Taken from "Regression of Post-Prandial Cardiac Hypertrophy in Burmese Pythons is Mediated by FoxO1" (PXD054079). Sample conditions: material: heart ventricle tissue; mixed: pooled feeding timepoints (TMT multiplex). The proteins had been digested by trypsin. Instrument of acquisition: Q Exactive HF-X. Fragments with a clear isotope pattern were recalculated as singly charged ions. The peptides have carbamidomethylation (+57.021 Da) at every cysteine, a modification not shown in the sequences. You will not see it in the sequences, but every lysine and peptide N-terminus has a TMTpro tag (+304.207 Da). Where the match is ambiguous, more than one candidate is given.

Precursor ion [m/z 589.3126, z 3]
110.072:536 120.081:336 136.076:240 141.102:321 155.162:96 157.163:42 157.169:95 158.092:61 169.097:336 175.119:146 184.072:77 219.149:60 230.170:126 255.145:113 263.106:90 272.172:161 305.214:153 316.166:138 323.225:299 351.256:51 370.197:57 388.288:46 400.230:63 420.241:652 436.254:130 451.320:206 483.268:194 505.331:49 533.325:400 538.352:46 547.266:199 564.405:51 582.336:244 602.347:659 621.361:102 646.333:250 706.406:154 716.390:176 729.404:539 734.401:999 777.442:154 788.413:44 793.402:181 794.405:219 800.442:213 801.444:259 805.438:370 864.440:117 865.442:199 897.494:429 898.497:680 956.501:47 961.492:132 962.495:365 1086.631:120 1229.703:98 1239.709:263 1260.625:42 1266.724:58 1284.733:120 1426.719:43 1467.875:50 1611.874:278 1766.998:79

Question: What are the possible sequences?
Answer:
1) DLSNAPAFVM[Oxidation]QPR	firm

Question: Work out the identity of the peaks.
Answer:
  175.12 y1
  272.17 y2
  400.23 y3
  547.27 y4
  646.33 y5
  793.40 y6
  864.44 y7
  961.49 y8
  420.24 b1
  533.33 b2
  734.40 b4
  805.44 b5
  158.09 y1-NH3
  255.15 y2-NH3
  483.27 y4-CH4SO
  582.34 y5-CH4SO
  729.40 y6-CH4SO
  800.44 y7-CH4SO
  897.49 y8-CH4SO
  602.35 b3-H2O
  716.39 b4-H2O
  788.41 b5-NH3
  956.50 b7-NH3
  505.33 a2
  706.41 a4
  777.44 a5
  316.17 int(PAF)
  120.08 immonium F
  305.21 whole tag

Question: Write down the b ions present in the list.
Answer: b1, b2, b4 and b5.

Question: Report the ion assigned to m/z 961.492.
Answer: m/z 961.492 = y8; the last 8 residues (PAFVMQPR), charge 1+.

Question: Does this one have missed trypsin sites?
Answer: The peptide contains none.

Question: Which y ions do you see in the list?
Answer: y1, y2, y3, y4, y5, y6, y7 and y8.